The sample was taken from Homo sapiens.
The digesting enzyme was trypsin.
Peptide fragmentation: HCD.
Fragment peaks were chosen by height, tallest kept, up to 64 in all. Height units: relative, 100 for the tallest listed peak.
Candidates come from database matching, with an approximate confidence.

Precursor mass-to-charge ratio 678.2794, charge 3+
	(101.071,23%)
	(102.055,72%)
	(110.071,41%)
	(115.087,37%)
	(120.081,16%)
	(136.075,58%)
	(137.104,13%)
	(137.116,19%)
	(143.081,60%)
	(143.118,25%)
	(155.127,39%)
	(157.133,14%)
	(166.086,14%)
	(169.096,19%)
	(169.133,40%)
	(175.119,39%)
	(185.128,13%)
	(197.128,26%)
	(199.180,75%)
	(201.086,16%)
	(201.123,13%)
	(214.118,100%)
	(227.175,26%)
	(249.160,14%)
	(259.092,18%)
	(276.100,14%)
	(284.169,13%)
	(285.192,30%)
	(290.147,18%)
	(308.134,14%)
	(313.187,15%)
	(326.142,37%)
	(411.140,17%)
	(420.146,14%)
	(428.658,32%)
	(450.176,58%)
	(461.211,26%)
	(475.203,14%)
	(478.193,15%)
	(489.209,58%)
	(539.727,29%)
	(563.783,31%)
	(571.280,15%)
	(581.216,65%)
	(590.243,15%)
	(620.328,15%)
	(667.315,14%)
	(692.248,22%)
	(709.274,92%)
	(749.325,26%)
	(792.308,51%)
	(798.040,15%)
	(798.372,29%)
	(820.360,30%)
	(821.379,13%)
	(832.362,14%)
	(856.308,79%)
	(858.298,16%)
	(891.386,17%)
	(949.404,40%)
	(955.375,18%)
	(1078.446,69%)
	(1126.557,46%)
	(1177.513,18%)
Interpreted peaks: {"y(5)": 709.274, "y(6)": 856.308, "imm(E)": 102.055, "b(9)": 1078.446, "y(4)": 581.216, "y(3)": 450.176, "b(4)": 489.209, "imm(Y)": 136.075, "y(6)-CH4SO": 792.308, "imm(H)": 110.071, "b(8)": 949.404, "y(1)": 175.119, "b(3)": 326.142, "y(6) 2+": 428.658, "b(7)": 820.360, "b(9) 2+": 539.727, "a(4)": 461.211, "b(6)": 749.325, "imm(Q)": 101.071, "y(5)-NH3": 692.248, "b(10)": 1177.513, "y(2)": 290.147, "y(7)": 955.375, "internal EE": 259.092, "internal AE": 201.086, "internal PYAEE": 590.243, "y(7) 2+": 478.193, "internal M(ox)Q": 276.100, "b(3)-H2O": 308.134, "b(8) 2+": 475.203, "y(6)-NH3 2+": 420.146}
Candidate peptides:
* TSHYPYAEEVM(ox)QMC(cam)DR: 99%
Mods: oxidation on M11 and carbamidomethylation on C14
Chemical formula: C84H125N23O30S3
Calculated monoisotopic mass: 2031.8125 Da
Precursor mass error: +1.9 ppm
Explained intensity: 56%
Bonds covered: 12 of 15
Source protein: Beta-glucuronidase (GUSB, P08236)
Protein's organism: Homo sapiens
Measured neutral mass: 2031.816 Da
Stretches of unproven order: T1-H3, P5-Y6